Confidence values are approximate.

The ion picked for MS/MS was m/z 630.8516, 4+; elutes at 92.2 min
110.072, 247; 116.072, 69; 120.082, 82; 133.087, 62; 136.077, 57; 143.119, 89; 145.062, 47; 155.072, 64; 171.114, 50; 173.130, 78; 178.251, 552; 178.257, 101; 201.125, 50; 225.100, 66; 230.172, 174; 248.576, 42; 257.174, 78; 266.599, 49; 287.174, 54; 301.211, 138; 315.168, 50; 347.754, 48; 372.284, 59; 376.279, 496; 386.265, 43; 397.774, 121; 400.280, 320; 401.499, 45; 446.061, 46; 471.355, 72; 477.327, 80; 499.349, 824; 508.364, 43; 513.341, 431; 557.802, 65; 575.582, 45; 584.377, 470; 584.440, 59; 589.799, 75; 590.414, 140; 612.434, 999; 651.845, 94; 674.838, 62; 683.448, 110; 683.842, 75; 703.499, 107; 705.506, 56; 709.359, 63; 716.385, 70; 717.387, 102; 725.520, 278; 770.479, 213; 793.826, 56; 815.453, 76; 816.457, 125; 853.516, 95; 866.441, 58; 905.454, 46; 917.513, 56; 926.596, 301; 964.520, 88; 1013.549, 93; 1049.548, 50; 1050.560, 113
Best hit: [TMT6plex]-AVVLLSGGLDSTTC[Carbamidomethyl]M[Oxidation]SVAHK[TMT6plex]
Conf.: 0.99
PTMs: a TMT 6/10/11-plex tag on the N-terminus, carbamidomethylation on C14, oxidation on M15 and a TMT 6/10/11-plex tag on K20
Chemical formula: C102[13C]8H188N26[15N]2O34S2
Monoisotopic mass: 2519.3493 Da
Error: +11.1 ppm
Intensity explained: 69%
Bonds covered: 14 of 19
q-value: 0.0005
Precursor neutral mass: 2519.377 Da
Order not fixed by the main ion series: S6-G8, L9-D10, S11-T12, T13-C14
Matched peaks: 110.07 is Imm-H, 143.12 is GL-CO internal, 145.06 is SG internal, 171.11 is GL internal, 173.13 is LS-CO internal, 201.13 is LS internal, 230.17 is whole tag, 257.17 is y2++, 301.21 is b1, 315.17 is LSGG internal, 372.28 is a2, 376.28 is y1, 400.28 is b2, 471.36 is a3, 499.35 is b3, 513.34 is y2, 557.80 is y8-CH4SO++, 584.38 is y3, 584.44 is a4, 589.80 is y8++, 612.43 is b4, 651.85 is y10-CH4SO++, 674.84 is y10-H2O++, 683.45 is y4, 683.84 is y10++, 725.52 is b5, 770.48 is y5, 853.52 is y6-CH4SO, 917.51 is y6, 926.60 is b8, 1013.55 is y7-CH4SO
Probable co-eluting peptide: [TMT6plex]-GGEGSVVFSHILTK[TMT6plex]/3 at m/z 630.38, with 477.33 is y2, 590.41 is y3, 703.50 is y4, 716.39 is b6, 815.45 is b7

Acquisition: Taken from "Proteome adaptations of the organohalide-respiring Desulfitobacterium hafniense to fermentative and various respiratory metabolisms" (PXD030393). Species: Desulfitobacterium hafniense DCB-2. Experimental condition: strain: DCB-2; material: cells; extract: OFF-Gel peptide fraction; fraction: 09. Peptides were produced with trypsin as the protease. Spectra from Orbitrap Fusion Lumos, fragmentation method HCD.